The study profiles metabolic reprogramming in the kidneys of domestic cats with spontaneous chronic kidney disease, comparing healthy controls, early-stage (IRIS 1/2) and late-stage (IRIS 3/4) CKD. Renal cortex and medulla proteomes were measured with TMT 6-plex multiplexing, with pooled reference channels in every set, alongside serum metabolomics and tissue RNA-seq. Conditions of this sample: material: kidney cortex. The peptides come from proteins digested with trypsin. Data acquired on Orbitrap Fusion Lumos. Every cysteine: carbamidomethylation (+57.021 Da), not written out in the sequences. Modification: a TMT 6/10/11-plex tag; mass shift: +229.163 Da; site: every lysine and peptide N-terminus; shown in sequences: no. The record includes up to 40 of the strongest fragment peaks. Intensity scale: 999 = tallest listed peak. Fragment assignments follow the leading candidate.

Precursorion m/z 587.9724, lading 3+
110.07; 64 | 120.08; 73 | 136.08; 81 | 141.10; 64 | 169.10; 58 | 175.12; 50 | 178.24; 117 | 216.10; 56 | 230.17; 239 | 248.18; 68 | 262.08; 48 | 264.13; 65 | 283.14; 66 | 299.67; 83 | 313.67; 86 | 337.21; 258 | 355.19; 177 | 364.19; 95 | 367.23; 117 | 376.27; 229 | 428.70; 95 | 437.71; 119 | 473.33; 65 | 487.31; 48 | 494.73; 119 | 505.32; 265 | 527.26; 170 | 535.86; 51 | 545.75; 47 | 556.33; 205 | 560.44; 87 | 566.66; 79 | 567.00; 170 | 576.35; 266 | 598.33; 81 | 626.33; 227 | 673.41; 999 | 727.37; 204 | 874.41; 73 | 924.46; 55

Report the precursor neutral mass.
It is 1760.895 Da, since (m/z − 1.00728) × 3 gives that value.

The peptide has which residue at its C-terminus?
The residue is lysine (K).

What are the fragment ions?
376.27: y1 +K, 505.32: y2 +E, 576.35: y3 +A, 673.41: y4 +P, 337.21: y4++, 367.23: b1 +H, 527.26: b2 +C, 264.13: b2++, 626.33: b3 +V, 313.67: b3++, 727.37: b4 +T, 364.19: b4++, 874.41: b5 +M[Oxidation], 437.71: b5++, 494.73: b6++ +N, 487.31: y2-H2O, 355.19: b4-H2O++, 428.70: b5-H2O++, 924.46: b6-CH4SO, 598.33: a3, 141.10: int PA-CO, 169.10: int PA, 216.10: int NT, 262.08: int M[Oxidation]N, 110.07: imm. H, 230.17: tag ion

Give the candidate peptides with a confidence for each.
HCVTM[Oxidation]NTPAEK (99%)

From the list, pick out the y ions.
y1, y2, y3 and y4.

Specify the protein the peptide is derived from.
PROP1-like PPR domain-containing protein (LRPPRC, A0ABI7XU63), residues 379 to 389.

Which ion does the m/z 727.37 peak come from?
m/z 727.37 represents b4, namely the first 4 residues (HCVT), charge 1+.

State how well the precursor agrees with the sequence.
Theoretical m/z 587.9725; mass error -0.1 ppm.